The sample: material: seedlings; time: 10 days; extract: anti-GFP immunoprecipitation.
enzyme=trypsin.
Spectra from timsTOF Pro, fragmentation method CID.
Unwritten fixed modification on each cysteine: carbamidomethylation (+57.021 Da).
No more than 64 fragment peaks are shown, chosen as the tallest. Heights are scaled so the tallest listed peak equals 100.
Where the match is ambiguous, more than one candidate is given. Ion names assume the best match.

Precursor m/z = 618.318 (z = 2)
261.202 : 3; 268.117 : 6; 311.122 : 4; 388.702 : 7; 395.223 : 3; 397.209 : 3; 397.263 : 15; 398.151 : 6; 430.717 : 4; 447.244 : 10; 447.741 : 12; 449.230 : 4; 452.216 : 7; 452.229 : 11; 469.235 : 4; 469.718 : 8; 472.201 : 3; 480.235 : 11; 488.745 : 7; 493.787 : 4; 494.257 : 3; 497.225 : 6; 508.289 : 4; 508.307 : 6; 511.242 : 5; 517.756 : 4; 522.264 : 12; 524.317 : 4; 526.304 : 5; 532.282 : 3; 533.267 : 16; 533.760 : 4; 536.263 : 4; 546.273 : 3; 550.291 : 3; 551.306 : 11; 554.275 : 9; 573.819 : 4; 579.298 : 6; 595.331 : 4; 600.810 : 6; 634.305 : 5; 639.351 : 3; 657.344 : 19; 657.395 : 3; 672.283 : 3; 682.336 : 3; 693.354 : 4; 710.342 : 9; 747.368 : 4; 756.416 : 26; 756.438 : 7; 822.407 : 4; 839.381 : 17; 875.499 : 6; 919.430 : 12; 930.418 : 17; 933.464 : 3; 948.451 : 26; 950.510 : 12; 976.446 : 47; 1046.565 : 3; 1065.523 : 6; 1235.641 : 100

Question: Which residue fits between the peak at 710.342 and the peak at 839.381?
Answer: It works out to 129.039, which fits glutamate (E) (residue mass 129.043).

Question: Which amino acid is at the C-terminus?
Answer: Lysine, K.

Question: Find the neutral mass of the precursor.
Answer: Result 1234.621 Da; calc: (m/z − 1.00728) × 2.

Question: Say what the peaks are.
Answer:
- 397.26: y3
- 526.30: y4
- 657.34: y5
- 756.42: y6
- 447.24: y7^2
- 950.51: y8
- 1065.52: y9
- 533.27: y9^2
- 480.24: b5
- 579.30: b6
- 710.34: b7
- 839.38: b8
- 976.45: b9
- 508.29: y4-H2O
- 933.46: y8-NH3
- 536.26: b10-H2O^2
- 452.23: a5
- 948.45: a9
- 1235.64: p
- 398.15: internal MEH
- 497.23: internal HVME
- 511.24: internal MEHL

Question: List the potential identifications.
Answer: GLDGHVMEHLK
Match confidence: near certain
Next best: none

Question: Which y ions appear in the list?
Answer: y3, y4, y5, y6, y7, y8 and y9.

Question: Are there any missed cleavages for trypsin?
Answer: No site was missed.